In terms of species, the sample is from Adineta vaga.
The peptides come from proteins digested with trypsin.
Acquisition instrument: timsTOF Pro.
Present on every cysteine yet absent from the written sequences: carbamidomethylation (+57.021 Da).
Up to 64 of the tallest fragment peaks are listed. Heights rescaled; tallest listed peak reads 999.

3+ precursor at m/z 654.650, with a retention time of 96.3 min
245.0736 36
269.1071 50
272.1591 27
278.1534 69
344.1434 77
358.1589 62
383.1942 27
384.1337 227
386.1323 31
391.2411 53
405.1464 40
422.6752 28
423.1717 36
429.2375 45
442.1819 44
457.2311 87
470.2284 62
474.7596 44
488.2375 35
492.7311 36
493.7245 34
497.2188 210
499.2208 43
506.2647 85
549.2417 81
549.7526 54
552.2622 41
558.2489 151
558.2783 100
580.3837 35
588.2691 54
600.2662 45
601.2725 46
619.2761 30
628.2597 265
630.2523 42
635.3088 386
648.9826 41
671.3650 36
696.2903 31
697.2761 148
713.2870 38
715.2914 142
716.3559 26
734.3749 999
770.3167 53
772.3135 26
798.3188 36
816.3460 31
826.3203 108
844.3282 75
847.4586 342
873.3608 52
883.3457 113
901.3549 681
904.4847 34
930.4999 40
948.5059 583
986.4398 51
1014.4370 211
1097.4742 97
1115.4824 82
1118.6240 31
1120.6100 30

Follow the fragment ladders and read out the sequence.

In neutral form, the 3+ precursor at m/z 654.650 has a mass of 1960.928 Da.

y series read C-terminus first; origin at water plus a proton (19.018):
y2 278.1534: +259.1356 = possibly K + M (order not shown)
y3 391.2411: +113.0877 = L/I
y4 506.2647: +115.0236 = D
y5 635.3088: +129.0441 = E
y6 734.3749: +99.0661 = V
y7 847.4586: +113.0837 = L/I
y8 948.5059: +101.0473 = T
y10 1118.6240: +170.1181 = possibly A + V, or G + L/I (order not shown)
Subtract the last y ion from the whole peptide (MH+): 843.31 = a gap (residues unknown)

b ions, from the N-terminus, starting at a proton (1.007):
b2 269.1071: +268.0998 = possibly H + M (order not shown)
b3 384.1337: +115.0266 = D
b4 497.2188: +113.0851 = L/I
b5 628.2597: +131.0409 = M
b6 715.2914: +87.0317 = S
b7 844.3282: +129.0368 = E
b8 901.3549: +57.0267 = G
b9 1014.4370: +113.0821 = L/I
b10 1115.4824: +101.0454 = T

Result: [268.0998 Da]DLMSEGLTLVEDL[259.1356 Da], incomplete where a mass is shown. Any L could be I.

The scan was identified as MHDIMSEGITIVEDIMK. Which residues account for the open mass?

- MH: calculated 268.099, observed 268.0998
- MK: calculated 259.135, observed 259.1356
The whole peptide comes to 1960.931 Da, against 1960.928 measured.

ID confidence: confident
Fragment assignments:
269.1071 b2
272.1591 internal GIT
278.1534 y2
344.1434 internal VED
358.1589 internal EDI
384.1337 b3
391.2411 y3
405.1464 internal MSEG
422.6752 b7(2+)
442.1819 b8-18(2+)
457.2311 internal IVED
474.7596 y8(2+)
497.2188 b4
506.2647 y4
549.2417 b10-18(2+)
558.2489 b10(2+)
600.2662 a5
628.2597 b5
635.3088 y5
648.9826 precursor-17(3+)
697.2761 b6-18
715.2914 b6
716.3559 y6-18
734.3749 y6
826.3203 b7-18
844.3282 b7
847.4586 y7
873.3608 a8
883.3457 b8-18
901.3549 b8
930.4999 y8-18
948.5059 y8
986.4398 a9
1014.4370 b9
1097.4742 b10-18
1115.4824 b10
1118.6240 y10